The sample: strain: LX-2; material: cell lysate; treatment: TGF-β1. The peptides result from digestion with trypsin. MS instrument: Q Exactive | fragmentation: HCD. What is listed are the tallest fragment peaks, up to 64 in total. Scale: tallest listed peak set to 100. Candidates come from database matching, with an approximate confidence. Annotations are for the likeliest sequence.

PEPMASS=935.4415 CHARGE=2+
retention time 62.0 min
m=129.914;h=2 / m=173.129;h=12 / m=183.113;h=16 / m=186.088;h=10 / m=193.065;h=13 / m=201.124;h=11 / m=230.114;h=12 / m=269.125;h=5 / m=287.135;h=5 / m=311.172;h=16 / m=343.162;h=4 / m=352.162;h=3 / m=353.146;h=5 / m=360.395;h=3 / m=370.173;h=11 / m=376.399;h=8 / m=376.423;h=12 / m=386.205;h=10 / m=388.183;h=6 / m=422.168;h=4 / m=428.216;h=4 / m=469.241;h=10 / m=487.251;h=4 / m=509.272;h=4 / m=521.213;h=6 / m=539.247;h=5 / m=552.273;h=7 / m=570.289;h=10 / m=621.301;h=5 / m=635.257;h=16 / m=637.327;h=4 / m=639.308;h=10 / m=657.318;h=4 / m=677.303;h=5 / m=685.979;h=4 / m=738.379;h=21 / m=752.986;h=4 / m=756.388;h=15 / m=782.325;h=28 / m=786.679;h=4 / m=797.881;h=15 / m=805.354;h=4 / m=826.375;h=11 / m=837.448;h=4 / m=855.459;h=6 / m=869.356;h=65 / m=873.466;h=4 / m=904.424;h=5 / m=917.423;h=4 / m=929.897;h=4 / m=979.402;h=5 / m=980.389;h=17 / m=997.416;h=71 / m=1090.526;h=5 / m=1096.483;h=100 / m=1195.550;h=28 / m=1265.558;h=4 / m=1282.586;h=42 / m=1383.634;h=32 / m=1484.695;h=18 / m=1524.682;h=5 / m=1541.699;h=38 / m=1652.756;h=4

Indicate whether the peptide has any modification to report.
Yep: propionamide on C17.

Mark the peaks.
193.065 y1 | 521.213 y4 | 635.257 y5 | 782.325 y6 | 869.356 y7 | 997.416 y8 | 1096.483 y9 | 1195.550 y10 | 1282.586 y11 | 1383.634 y12 | 1541.699 y14 | 201.124 b2 | 386.205 b4 | 487.251 b5 | 873.466 b9 | 979.402 y8-18 | 980.389 y8-17 | 1265.558 y11-17 | 1524.682 y14-17 | 826.375 y15-18^2 | 183.113 b2-18 | 311.172 b3-18 | 469.241 b5-18 | 570.289 b6-18 | 657.318 b7-18 | 756.388 b8-18 | 855.459 b9-18 | 173.129 a2 | 186.088 internal-QG | 230.114 internal-TQ | 269.125 internal-TQG-18 | 287.135 internal-TQG | 388.183 internal-TQGT

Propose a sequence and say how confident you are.
VTQGTTSVVQSFNRGDC(pam) (0.99)